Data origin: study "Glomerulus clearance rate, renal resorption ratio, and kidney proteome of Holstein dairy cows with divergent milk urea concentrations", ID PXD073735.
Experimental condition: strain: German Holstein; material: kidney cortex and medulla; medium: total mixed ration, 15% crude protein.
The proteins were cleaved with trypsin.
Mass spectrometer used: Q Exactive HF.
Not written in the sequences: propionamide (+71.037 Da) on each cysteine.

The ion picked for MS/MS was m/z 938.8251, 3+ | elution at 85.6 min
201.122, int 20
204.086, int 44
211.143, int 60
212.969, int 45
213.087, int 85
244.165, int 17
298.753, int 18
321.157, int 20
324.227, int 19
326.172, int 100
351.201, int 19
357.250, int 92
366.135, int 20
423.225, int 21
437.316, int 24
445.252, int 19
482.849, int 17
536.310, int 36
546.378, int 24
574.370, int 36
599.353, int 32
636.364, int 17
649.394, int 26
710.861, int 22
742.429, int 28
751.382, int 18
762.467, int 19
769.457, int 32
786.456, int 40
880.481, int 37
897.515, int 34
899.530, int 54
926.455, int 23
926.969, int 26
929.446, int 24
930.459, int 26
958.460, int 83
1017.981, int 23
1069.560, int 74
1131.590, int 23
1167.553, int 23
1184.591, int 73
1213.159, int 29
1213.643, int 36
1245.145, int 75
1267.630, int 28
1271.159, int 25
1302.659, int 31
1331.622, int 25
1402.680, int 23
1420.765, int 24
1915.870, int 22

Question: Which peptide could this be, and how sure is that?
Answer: LPDPLILHPGPVYAM(ox)DGDQGINQPIK (confidence 0.99)

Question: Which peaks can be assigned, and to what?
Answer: 357.250 [y3 +PIK] | 599.353 [y5 +NQ] | 769.457 [y7 +GI] | 897.515 [y8 +Q] | 1069.560 [y10 +GD] | 1184.591 [y11 +D] | 1331.622 [y12 +M(ox)] | 1402.680 [y13 +A] | 958.460 [y18²⁺] | 1245.145 [y23²⁺] | 1302.659 [y24²⁺ +D] | 211.143 [b2 +LP] | 326.172 [b3 +D] | 423.225 [b4 +P] | 536.310 [b5 +L] | 649.394 [b6 +I] | 762.467 [b7 +L] | 899.530 [b8 +H] | 742.429 [b14²⁺] | 880.481 [y8-NH3] | 1167.553 [y11-NH3] | 1267.630 [y12-CH4SO] | 1017.981 [y19-H2O²⁺] | 213.087 [int PD] | 324.227 [int PLI] | 351.201 [int PGPV] | 437.316 [int PLIL] | 574.370 [int PLILH]

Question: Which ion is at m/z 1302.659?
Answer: You are looking at y24²⁺ at m/z 1302.659, which corresponds to the last 24 residues (DPLILHPGPVYAMDGDQGINQPIK), charge 2+.